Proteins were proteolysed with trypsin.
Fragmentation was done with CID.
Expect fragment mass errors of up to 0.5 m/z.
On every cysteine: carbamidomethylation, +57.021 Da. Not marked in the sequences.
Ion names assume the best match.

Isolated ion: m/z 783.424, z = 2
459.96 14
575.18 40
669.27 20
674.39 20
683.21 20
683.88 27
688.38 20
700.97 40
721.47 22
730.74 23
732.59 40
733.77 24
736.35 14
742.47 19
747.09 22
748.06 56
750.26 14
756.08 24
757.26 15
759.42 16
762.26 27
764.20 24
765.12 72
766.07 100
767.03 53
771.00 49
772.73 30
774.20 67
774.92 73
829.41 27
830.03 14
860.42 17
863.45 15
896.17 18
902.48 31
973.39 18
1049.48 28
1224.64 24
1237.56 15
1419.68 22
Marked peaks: 459.96: y(4) | 575.18: y(5) +D | 688.38: y(6) +L | 902.48: y(8) +LT | 1049.48: y(9) +F | 1237.56: y(11) +TS | 683.21: y(12)++ +Q | 1419.68: b(13) | 759.42: b(7)-H2O | 860.42: b(8)-H2O | 973.39: b(9)-H2O | 774.20: precursor-H2O++
Possible peptides:
1) SLQTSFLTLDEAIK	99%
Mods: none
Theoretical neutral mass: 1564.8348 Da
Share of listed intensity explained: 25%
Bond coverage: 8 of 13
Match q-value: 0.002
Precursor neutral mass: 1564.833 Da